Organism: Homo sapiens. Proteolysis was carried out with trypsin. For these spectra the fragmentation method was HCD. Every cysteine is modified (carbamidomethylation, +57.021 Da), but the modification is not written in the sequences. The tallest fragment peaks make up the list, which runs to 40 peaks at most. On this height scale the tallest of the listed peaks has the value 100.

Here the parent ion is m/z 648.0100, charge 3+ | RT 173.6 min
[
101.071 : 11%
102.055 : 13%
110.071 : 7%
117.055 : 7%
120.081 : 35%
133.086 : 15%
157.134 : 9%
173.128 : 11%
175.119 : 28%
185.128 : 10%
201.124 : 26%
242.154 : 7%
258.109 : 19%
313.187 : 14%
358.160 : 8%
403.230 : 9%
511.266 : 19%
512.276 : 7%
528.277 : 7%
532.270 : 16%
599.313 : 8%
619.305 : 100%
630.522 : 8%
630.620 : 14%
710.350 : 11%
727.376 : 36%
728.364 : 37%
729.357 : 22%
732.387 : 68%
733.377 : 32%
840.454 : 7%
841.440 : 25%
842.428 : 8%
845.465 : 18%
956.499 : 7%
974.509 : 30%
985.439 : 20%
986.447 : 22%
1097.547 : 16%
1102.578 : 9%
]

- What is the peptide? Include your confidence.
  LAQQSQALQELISELDR (0.99)

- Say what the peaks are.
  y5 = 619.305; y6 = 732.387; b7 = 727.376; y8 = 974.509; y1 = 175.119; int IS = 201.124; int QE = 258.109; y7 = 845.465; y4 = 532.270; b10 = 1097.547; b3 = 313.187; imm(E) = 102.055; int IS-CO = 173.128; imm(Q) = 101.071; b7-NH3 = 710.350; b2 = 185.128; y3 = 403.230; y9 = 1102.578; a2 = 157.134; int ELD = 358.160; y8-H2O = 956.499; b8 = 840.454; b5 = 528.277

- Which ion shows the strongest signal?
  That's y5 at m/z 619.305, in other words the last 5 residues (SELDR), charge 1+.

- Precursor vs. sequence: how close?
  The theoretical value, m/z 648.0128, yields a relative error of -4.4 ppm.

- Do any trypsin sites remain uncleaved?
  No missed cleavages.